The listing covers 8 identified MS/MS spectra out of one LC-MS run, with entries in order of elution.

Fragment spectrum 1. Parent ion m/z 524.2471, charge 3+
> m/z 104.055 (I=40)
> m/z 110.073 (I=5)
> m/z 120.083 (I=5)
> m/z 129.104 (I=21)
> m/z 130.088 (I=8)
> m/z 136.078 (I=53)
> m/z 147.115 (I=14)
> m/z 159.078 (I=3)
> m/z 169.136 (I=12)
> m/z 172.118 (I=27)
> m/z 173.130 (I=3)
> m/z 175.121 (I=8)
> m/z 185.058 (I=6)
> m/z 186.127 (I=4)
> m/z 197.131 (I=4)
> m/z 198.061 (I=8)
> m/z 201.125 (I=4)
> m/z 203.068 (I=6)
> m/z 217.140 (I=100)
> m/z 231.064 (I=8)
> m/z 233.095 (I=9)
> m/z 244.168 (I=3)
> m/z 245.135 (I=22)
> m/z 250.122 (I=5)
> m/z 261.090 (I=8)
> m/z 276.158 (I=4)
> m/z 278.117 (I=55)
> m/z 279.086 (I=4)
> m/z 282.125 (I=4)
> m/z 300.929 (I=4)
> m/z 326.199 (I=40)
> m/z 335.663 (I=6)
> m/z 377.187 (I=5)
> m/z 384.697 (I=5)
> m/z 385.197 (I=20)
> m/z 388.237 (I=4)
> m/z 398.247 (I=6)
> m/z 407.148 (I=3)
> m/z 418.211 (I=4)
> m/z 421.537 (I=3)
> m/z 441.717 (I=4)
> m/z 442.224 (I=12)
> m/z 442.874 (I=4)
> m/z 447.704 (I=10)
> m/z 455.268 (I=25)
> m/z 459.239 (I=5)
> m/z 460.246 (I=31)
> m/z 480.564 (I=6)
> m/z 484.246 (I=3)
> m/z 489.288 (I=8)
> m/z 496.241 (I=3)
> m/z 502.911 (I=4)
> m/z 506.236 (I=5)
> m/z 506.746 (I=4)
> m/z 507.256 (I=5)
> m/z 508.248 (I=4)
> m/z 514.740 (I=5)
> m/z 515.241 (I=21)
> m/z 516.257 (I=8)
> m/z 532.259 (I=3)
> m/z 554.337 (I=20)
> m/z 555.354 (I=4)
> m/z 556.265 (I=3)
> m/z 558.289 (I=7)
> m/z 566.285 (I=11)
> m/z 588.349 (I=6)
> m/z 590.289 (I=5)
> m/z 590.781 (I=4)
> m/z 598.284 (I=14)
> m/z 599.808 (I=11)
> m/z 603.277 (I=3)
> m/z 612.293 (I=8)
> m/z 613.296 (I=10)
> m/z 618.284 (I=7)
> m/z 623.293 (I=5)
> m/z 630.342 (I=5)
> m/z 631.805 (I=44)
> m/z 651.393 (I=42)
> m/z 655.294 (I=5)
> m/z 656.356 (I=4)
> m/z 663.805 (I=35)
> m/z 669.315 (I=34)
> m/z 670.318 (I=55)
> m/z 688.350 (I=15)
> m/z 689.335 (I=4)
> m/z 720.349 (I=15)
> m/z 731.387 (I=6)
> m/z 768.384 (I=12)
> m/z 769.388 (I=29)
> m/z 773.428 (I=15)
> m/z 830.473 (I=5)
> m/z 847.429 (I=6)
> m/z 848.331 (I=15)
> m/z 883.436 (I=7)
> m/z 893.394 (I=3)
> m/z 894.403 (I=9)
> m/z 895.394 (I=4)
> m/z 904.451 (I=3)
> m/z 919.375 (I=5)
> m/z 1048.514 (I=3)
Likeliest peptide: MLMM[+15.9949]QM[+15.9949]GQKPSEK
Reliability: 85%
Lower-ranked matches: MLM[+15.9949]MQM[+15.9949]GQKPSEK [10%]
Mass error: +10.9 ppm
Fragment assignments (first sequence): 104.055 = imm. M, 129.104 = y1-18, 130.088 = y1-17, 147.115 = y1, 217.140 = a2, 245.135 = b2, 276.158 = y2, 407.148 = int(MM[+15.9949]Q), 442.874 = y11^3, 460.246 = y4, 480.564 = y12^3, 516.257 = y9-17^2, 566.285 = y10-64^2, 588.349 = y5, 598.284 = y10^2, 631.805 = y11-64^2, 655.294 = y11-17^2, 663.805 = y11^2, 688.350 = y12-64^2, 720.349 = y12^2, 773.428 = y7, 1048.514 = y9

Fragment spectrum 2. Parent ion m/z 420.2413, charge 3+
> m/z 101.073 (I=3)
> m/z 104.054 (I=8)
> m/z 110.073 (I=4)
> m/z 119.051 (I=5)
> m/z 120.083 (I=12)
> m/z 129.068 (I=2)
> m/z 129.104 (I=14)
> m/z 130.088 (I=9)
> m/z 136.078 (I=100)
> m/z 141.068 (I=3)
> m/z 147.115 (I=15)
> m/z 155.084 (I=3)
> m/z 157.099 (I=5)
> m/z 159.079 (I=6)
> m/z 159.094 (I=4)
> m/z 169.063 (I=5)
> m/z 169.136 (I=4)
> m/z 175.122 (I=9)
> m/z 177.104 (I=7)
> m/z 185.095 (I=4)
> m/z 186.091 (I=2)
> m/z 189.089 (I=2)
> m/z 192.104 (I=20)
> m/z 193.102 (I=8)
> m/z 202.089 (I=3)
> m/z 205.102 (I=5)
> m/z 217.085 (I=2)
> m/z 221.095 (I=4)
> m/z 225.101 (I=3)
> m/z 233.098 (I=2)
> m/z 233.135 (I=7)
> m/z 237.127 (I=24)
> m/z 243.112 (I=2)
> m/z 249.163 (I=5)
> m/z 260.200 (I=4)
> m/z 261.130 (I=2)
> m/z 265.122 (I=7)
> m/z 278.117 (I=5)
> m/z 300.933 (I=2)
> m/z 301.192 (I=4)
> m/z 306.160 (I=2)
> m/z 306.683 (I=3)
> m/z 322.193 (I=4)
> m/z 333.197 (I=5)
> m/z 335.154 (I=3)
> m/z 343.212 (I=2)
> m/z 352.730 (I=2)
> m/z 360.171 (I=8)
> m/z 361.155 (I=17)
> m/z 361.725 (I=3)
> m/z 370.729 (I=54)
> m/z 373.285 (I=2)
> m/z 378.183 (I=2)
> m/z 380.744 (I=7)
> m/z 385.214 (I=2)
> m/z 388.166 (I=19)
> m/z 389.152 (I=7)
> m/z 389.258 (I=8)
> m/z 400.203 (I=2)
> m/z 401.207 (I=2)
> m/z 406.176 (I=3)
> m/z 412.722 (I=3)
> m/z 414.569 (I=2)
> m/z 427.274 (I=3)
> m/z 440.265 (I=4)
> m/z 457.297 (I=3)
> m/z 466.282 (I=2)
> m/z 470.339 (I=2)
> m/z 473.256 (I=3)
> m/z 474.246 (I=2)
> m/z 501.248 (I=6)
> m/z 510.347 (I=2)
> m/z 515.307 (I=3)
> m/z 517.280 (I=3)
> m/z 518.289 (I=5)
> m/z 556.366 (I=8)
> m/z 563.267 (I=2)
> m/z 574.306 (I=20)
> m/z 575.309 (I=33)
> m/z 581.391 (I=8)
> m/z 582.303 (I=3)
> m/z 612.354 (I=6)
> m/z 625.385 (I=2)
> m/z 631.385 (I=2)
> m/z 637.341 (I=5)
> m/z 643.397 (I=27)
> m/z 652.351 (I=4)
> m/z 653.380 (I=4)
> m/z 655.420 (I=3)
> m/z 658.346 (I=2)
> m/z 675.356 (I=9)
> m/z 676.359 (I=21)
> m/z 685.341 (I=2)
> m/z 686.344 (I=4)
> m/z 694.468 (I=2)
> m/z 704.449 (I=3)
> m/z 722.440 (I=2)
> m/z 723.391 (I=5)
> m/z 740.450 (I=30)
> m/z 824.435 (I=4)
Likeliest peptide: QGGYIPSVRPGK
Reliability: 99%
Lower-ranked matches: none close
Mass error: +15.2 ppm; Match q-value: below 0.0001
Fragment assignments: 101.073 = a1, 129.104 = y1-18, 130.088 = y1-17, 136.078 = imm. Y, 147.115 = y1, 155.084 = int(PG), 157.099 = int(PS-28), 169.063 = b2-17, 185.095 = int(PS), 186.091 = b2, 193.102 = int(GY-28), 221.095 = int(GY), 225.101 = b3-18, 243.112 = b3, 278.117 = int(GGY), 301.192 = y3, 343.212 = int(SVR), 361.725 = y7-18^2, 370.729 = y7^2, 378.183 = a4, 388.166 = b4-18, 389.152 = b4-17, 406.176 = b4, 414.569 = precursor-17^3, 427.274 = y8^2, 440.265 = y4-17, 457.297 = y4, 501.248 = b5-18, 556.366 = y5, 625.385 = y6-18, 643.397 = y6, 685.341 = b7-18, 722.440 = y7-18, 740.450 = y7

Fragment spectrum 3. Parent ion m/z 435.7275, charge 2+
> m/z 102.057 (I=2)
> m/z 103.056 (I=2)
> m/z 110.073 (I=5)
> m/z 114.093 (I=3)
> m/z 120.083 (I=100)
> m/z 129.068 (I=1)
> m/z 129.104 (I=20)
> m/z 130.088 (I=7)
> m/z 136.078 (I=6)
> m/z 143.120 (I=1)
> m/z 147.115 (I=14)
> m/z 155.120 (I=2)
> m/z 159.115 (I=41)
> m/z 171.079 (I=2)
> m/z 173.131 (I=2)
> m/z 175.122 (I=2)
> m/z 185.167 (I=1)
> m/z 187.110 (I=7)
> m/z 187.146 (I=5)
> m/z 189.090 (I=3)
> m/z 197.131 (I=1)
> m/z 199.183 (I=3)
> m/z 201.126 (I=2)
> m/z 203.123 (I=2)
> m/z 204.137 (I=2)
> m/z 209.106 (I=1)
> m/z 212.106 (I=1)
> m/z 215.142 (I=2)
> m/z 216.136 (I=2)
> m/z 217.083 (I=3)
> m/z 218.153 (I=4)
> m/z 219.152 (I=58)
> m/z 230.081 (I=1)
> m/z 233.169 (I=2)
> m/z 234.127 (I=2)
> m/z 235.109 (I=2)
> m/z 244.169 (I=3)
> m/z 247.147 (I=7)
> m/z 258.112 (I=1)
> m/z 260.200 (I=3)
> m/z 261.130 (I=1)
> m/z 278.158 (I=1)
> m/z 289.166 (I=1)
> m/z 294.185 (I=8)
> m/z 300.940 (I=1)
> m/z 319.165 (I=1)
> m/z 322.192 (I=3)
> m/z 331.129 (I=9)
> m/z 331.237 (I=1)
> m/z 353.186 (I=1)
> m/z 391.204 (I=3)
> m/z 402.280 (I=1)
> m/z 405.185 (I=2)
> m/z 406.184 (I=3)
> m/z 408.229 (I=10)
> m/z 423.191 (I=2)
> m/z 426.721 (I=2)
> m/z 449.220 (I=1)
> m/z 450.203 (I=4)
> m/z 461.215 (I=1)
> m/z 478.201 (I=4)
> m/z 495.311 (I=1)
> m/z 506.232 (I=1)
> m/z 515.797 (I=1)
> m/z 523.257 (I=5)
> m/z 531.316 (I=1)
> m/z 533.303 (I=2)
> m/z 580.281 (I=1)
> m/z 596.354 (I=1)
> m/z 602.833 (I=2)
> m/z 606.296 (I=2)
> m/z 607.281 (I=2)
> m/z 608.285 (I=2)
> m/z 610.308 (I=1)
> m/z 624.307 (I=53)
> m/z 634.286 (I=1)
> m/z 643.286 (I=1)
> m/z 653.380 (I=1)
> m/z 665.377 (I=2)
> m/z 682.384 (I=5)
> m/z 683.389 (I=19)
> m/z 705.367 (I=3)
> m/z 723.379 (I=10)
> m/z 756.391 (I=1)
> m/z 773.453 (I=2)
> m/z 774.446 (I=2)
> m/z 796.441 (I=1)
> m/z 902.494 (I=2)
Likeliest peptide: FVTDNFK
Reliability: 99%
Lower-ranked matches: none close
Mass error: +13.9 ppm; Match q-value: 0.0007
Fragment assignments: 120.083 = imm. F, 129.104 = y1-18, 130.088 = y1-17, 147.115 = y1, 173.131 = int(VT-28), 189.090 = int(TD-28), 201.126 = int(VT), 217.083 = int(TD), 219.152 = a2, 230.081 = int(DN), 247.147 = b2, 294.185 = y2, 331.129 = int(TDN), 353.186 = y6-18^2, 391.204 = y3-17, 408.229 = y3, 426.721 = precursor-18^2, 478.201 = int(TDNF), 506.232 = y4-17, 523.257 = y4, 606.296 = y5-18, 607.281 = y5-17, 624.307 = y5, 705.367 = y6-18, 723.379 = y6

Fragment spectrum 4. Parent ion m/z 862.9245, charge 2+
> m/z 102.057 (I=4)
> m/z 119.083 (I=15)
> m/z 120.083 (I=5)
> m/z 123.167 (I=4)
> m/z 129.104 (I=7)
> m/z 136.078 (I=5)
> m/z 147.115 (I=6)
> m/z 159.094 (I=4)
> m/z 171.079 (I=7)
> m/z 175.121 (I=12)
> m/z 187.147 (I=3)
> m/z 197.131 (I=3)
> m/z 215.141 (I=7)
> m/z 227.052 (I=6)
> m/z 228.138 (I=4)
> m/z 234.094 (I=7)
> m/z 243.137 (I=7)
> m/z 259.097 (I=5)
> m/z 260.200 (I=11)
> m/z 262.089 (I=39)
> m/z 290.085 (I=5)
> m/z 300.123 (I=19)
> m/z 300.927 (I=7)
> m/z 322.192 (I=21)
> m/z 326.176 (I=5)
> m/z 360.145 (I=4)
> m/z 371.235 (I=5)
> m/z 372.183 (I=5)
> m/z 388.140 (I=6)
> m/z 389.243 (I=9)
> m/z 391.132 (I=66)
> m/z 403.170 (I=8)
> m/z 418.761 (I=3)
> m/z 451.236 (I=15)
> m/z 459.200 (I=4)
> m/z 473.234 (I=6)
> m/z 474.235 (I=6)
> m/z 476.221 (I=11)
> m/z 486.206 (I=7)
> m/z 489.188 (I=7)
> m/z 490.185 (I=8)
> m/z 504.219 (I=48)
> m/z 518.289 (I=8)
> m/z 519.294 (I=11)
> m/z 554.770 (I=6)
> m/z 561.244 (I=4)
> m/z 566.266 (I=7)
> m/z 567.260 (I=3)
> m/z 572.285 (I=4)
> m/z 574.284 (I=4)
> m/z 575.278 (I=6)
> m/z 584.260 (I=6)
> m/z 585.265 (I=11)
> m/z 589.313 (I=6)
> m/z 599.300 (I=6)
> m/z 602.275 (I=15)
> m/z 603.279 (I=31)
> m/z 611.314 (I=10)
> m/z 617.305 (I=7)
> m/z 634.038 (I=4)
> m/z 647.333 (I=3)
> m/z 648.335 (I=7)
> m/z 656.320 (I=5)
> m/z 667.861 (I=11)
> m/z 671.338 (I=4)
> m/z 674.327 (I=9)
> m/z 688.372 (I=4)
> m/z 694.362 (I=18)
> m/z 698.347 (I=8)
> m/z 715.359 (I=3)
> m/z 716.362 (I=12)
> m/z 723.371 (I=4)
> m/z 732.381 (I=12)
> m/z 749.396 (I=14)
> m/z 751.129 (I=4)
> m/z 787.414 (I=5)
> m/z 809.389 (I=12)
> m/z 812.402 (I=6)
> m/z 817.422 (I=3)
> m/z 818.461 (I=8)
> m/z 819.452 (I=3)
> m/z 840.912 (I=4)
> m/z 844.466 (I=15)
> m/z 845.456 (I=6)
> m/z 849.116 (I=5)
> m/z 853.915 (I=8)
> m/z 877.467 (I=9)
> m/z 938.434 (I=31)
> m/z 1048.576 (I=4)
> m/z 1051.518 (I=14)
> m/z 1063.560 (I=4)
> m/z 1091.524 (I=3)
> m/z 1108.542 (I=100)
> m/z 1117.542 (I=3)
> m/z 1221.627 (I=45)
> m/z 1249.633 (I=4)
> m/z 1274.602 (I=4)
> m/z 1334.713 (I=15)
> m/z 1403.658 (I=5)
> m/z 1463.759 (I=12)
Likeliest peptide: TC[+57.0215]ELLGIEDKDEFR
Reliability: 99%
Lower-ranked matches: none close
Mass error: +14.9 ppm; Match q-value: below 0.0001
Fragment assignments: 102.057 = imm. E, 120.083 = imm. F, 175.121 = y1, 215.141 = int(EL-28), 234.094 = a2, 243.137 = int(EL), 262.089 = b2, 290.085 = int(C[+57.0215]E), 322.192 = y2, 391.132 = b3, 403.170 = int(C[+57.0215]EL), 451.236 = y3, 476.221 = a4, 486.206 = b4-18, 504.219 = b4, 554.770 = y9^2, 566.266 = y4, 589.313 = a5, 599.300 = b5-18, 611.314 = y10^2, 617.305 = b5, 656.320 = b6-18, 667.861 = y11^2, 674.327 = b6, 694.362 = y5, 723.371 = y12-18^2, 732.381 = y12^2, 787.414 = b7, 809.389 = y6, 812.402 = y13^2, 853.915 = precursor-18^2, 938.434 = y7, 1051.518 = y8, 1091.524 = y9-17, 1108.542 = y9, 1221.627 = y10, 1274.602 = b11, 1334.713 = y11, 1403.658 = b12, 1463.759 = y12

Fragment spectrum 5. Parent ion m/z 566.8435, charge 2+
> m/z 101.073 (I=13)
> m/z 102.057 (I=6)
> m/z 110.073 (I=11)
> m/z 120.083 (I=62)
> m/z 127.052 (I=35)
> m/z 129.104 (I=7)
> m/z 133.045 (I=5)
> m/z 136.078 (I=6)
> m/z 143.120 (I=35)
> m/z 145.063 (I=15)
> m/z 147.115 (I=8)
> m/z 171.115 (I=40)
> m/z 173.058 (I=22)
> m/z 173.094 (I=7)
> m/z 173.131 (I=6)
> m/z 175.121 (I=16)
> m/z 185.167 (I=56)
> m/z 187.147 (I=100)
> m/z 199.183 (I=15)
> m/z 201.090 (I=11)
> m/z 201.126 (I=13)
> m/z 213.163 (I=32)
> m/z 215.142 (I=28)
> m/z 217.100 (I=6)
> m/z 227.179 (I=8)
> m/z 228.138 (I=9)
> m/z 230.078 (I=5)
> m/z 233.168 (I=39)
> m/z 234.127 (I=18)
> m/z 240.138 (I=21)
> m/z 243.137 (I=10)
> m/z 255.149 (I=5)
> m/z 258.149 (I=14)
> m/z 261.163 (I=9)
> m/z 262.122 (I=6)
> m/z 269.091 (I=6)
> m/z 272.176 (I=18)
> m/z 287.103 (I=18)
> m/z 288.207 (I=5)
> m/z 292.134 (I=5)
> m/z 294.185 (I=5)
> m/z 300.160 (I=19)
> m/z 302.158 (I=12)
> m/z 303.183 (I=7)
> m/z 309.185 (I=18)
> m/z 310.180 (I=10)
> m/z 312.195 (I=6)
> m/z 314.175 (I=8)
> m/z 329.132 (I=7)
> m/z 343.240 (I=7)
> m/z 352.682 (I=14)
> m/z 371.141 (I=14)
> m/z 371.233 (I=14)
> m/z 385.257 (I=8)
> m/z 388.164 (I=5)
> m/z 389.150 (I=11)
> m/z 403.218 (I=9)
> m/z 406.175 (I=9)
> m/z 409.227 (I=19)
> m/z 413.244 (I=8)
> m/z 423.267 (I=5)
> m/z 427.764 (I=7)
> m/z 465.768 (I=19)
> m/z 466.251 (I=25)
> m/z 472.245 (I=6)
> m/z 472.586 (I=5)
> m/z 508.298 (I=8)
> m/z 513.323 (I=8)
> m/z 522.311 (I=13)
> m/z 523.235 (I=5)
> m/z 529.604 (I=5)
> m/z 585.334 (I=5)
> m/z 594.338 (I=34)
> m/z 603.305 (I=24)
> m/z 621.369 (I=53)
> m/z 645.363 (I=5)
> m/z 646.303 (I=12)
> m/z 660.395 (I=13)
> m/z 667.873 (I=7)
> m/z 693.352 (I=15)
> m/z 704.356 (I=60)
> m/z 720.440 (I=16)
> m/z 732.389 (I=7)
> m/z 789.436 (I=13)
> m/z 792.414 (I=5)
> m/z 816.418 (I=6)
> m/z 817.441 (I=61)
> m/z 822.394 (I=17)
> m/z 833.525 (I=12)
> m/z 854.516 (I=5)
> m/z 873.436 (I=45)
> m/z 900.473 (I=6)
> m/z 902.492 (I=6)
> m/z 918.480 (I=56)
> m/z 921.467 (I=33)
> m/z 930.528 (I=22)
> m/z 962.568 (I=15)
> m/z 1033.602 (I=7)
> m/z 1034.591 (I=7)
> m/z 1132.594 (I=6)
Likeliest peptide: VAELVPTIYK
Reliability: 90%
Lower-ranked matches: none close
Mass error: +16.3 ppm; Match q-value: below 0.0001
Fragment assignments: 102.057 = imm. E, 129.104 = y1-18, 136.078 = imm. Y, 143.120 = a2, 147.115 = y1, 171.115 = b2, 300.160 = b3, 310.180 = y2, 413.244 = b4, 423.267 = y3, 508.298 = y9-18^2, 621.369 = y5, 720.440 = y6, 833.525 = y7, 962.568 = y8, 1033.602 = y9
Likely co-fragmented peptide: FLGGIQDMPR (2+), giving 175.121 = y1, 261.163 = b2, 272.176 = y2, 403.218 = y3, 646.303 = y5, 816.418 = y7, 873.436 = y8

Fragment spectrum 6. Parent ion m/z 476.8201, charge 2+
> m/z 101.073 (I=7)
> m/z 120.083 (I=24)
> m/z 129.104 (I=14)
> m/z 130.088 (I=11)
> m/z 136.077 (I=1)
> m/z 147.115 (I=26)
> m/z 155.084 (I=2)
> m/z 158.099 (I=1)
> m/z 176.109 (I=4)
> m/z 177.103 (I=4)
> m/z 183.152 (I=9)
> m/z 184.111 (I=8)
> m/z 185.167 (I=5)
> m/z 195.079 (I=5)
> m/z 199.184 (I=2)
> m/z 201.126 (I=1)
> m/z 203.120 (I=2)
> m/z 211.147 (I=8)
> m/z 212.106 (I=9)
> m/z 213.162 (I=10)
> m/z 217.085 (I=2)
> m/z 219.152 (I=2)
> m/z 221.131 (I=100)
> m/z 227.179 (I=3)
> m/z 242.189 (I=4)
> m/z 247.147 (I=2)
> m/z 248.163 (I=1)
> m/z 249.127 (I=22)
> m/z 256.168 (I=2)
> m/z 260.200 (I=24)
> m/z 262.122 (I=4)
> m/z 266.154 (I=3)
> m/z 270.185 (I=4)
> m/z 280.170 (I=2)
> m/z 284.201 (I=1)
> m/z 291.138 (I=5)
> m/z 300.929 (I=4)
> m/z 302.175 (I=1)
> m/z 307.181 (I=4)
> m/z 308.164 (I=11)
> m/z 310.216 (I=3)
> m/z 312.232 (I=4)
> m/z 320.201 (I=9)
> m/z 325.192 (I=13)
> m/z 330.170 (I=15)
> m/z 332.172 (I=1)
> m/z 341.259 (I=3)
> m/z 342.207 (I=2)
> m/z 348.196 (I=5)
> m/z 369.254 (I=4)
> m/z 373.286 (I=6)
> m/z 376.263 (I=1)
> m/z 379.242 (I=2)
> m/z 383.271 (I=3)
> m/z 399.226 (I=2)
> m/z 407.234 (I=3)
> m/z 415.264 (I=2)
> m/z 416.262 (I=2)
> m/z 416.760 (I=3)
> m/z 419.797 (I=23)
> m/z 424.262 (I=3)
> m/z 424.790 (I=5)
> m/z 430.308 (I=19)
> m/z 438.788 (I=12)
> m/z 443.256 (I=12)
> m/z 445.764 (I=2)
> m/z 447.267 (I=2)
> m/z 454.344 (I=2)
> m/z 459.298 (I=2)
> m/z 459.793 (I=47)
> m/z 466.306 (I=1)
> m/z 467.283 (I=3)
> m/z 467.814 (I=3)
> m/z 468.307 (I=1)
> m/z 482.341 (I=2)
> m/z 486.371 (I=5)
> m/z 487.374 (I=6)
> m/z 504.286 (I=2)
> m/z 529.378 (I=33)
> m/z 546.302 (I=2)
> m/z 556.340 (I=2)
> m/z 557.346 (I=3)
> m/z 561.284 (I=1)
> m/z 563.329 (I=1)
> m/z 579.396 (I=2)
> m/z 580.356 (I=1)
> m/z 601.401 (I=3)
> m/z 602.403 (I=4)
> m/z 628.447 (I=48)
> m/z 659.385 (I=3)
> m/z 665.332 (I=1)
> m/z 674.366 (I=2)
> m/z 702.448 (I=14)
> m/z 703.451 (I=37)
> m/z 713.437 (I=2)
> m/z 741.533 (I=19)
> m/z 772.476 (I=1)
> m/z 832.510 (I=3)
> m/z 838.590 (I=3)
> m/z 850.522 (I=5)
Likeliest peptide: NPLVVGILK
Reliability: 99%
Lower-ranked matches: none close
Mass error: +14.6 ppm; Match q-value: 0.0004
Fragment assignments: 129.104 = y1-18, 130.088 = y1-17, 147.115 = y1, 184.111 = a2, 195.079 = b2-17, 212.106 = b2, 242.189 = y2-18, 256.168 = int(VVG), 260.200 = y2, 270.185 = int(VGI), 284.201 = int(GIL), 307.181 = b3-18, 308.164 = b3-17, 310.216 = int(PLV), 312.232 = int(LVV), 325.192 = b3, 369.254 = int(LVVG), 373.286 = y3, 383.271 = int(VGIL), 407.234 = b4-17, 419.797 = y8^2, 424.262 = b4, 430.308 = y4, 466.306 = int(PLVVG), 467.814 = precursor-18^2, 468.307 = precursor-17^2, 529.378 = y5, 563.329 = b6-17, 579.396 = int(PLVVGI), 580.356 = b6, 628.447 = y6, 741.533 = y7, 838.590 = y8

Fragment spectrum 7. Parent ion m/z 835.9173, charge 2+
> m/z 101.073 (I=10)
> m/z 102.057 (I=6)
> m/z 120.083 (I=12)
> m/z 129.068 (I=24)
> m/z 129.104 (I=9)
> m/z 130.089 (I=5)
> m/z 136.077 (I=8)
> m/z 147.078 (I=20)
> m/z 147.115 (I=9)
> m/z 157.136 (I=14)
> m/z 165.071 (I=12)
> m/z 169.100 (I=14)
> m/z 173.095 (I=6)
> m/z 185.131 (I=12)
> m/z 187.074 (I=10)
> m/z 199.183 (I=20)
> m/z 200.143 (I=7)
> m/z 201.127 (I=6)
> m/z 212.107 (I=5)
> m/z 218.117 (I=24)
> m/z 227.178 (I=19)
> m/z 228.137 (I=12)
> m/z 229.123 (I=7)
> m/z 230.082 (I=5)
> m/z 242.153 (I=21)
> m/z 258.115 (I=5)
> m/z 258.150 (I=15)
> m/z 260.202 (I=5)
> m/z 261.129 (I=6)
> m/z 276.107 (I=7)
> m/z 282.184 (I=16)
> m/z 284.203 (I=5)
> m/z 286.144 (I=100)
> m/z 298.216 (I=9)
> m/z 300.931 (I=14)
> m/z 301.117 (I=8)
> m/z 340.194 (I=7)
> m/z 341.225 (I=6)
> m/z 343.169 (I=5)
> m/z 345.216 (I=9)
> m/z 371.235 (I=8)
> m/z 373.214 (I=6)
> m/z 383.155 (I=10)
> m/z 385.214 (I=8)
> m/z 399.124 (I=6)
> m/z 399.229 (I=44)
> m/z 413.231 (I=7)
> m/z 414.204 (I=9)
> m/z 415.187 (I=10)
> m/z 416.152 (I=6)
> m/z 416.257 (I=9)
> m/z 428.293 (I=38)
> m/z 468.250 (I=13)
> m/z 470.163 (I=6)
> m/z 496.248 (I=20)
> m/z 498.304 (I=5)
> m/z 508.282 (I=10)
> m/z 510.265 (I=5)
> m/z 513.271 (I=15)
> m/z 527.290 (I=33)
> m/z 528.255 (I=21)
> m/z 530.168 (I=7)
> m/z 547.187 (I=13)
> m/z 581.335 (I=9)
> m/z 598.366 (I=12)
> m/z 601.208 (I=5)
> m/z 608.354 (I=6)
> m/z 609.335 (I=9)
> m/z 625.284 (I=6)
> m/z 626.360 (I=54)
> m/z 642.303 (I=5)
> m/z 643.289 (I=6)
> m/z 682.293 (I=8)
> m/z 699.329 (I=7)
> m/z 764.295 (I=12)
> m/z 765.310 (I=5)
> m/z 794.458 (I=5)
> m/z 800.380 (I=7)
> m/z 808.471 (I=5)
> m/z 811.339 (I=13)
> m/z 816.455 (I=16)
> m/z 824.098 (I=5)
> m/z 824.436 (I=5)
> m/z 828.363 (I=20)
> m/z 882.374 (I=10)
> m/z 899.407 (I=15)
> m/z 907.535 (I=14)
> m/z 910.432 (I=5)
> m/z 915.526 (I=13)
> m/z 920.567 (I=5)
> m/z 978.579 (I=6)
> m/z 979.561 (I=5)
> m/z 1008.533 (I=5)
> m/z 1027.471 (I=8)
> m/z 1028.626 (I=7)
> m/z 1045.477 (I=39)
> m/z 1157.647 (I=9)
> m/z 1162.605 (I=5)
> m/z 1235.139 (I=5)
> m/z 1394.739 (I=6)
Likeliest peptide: DGLIQVPAIMDNGEAGA
Reliability: 90%
Lower-ranked matches: none close
Mass error: +13.1 ppm; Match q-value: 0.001
Fragment assignments: 101.073 = imm. Q, 102.057 = imm. E, 129.068 = y2-18, 147.078 = y2, 218.117 = y3, 258.150 = a3, 282.184 = int(PAI), 284.203 = int(GLI), 286.144 = b3, 301.117 = int(NGE), 341.225 = int(IQV), 371.235 = a4, 399.229 = b4, 510.265 = b5-17, 527.290 = b5, 528.255 = int(PAIMD), 598.366 = a6, 608.354 = b6-18, 609.335 = b6-17, 626.360 = b6, 642.303 = int(PAIMDN), 764.295 = y8, 794.458 = b8, 907.535 = b9, 1027.471 = y11-18, 1045.477 = y11

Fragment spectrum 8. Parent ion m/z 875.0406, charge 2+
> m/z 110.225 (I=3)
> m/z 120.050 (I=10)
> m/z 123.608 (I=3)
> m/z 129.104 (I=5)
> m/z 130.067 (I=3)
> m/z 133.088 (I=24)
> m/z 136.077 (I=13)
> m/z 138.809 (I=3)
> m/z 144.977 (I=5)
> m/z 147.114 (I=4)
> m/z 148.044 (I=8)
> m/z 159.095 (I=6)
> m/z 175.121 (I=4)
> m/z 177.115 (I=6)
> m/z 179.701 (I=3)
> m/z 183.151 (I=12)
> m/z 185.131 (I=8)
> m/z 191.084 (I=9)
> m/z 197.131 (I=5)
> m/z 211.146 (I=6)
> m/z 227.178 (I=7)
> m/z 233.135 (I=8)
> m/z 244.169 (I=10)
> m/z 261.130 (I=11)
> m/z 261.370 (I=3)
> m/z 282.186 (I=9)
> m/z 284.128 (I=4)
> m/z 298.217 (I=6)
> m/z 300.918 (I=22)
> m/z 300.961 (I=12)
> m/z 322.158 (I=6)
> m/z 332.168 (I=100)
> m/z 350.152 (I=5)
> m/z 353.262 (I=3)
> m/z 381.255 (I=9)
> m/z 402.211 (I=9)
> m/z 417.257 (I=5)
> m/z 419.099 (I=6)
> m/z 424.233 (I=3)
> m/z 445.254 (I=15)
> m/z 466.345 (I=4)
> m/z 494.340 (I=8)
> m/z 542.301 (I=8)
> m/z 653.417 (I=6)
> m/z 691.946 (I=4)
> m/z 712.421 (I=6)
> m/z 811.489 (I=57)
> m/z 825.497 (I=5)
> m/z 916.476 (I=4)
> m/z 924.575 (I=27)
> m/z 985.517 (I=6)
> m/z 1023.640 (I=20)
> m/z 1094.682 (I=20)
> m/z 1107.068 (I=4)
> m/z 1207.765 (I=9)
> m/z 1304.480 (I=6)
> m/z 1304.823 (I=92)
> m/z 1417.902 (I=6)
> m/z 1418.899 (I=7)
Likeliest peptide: ALM[+15.9949]LPIAVLPAAGLLNR
Reliability: 99%
Lower-ranked matches: none close
Mass error: +16.2 ppm; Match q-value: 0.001
Fragment assignments: 175.121 = y1, 183.151 = int(LP-28), 185.131 = b2, 211.146 = int(LP), 227.178 = int(LL), 233.135 = int(LM[+15.9949]-28), 261.130 = int(LM[+15.9949]), 282.186 = int(PIA), 332.168 = b3, 381.255 = b4-64, 417.257 = a4, 445.254 = b4, 494.340 = int(PIAVL), 542.301 = b5, 811.489 = y8, 825.497 = b8, 924.575 = y9, 1023.640 = y10, 1094.682 = y11, 1207.765 = y12, 1304.823 = y13, 1417.902 = y14, 1418.899 = y14+i

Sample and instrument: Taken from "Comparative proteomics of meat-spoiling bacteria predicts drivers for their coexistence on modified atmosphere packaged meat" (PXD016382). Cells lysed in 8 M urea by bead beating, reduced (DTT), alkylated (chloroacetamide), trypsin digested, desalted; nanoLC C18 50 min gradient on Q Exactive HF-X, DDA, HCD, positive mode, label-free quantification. The sample: material: bacterial cells; medium: meat simulation medium; time: exponential growth phase. The protein sample was treated with trypsin for digestion. Mass spectrometer Q Exactive HF-X, fragmentation HCD.